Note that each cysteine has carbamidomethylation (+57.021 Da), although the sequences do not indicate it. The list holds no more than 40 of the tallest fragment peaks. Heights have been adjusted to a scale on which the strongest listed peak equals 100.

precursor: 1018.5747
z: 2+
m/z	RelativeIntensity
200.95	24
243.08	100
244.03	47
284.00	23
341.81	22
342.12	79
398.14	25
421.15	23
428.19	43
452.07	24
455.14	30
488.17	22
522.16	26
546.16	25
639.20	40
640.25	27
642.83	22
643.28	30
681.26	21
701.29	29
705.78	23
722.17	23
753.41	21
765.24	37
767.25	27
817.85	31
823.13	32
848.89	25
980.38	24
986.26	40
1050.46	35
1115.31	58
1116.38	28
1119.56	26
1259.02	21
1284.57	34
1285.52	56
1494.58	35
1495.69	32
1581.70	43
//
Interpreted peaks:
* 1284.57 = y(11)
* 643.28 = y(11)^2
* 1494.58 = y(13) +PL
* 1581.70 = y(14) +S
* 243.08 = b(2) +LE
* 342.12 = b(3) +V
* 455.14 = b(4) +I
* 639.20 = b(6) +SP
* 1495.69 = y(13) isotope
Proposed peptides:
#1 LEVISPLPNWQITTSLPK - 90%
Elemental formula: C95H154N22O27; Cleavages seen: 6 of 17; Protein match: Peptidase M61 (Tery_1038, Q117B4); Residues: 152-169; Organism: Trichodesmium erythraeum; Precursor neutral mass: 2035.135 Da; Order not fixed by the main ion series: L1-E2, P8-K18

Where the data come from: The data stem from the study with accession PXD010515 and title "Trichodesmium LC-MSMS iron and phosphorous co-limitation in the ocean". The biological material was derived from Trichodesmium erythraeum IMS101. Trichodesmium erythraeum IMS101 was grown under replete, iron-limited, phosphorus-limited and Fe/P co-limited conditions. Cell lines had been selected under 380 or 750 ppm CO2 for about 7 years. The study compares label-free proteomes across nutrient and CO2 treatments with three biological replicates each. Sample details: strain: IMS101. Proteins were cut into peptides with trypsin. The measurements were made on Orbitrap Fusion. MS2 resolution: low (0.5 m/z tolerance).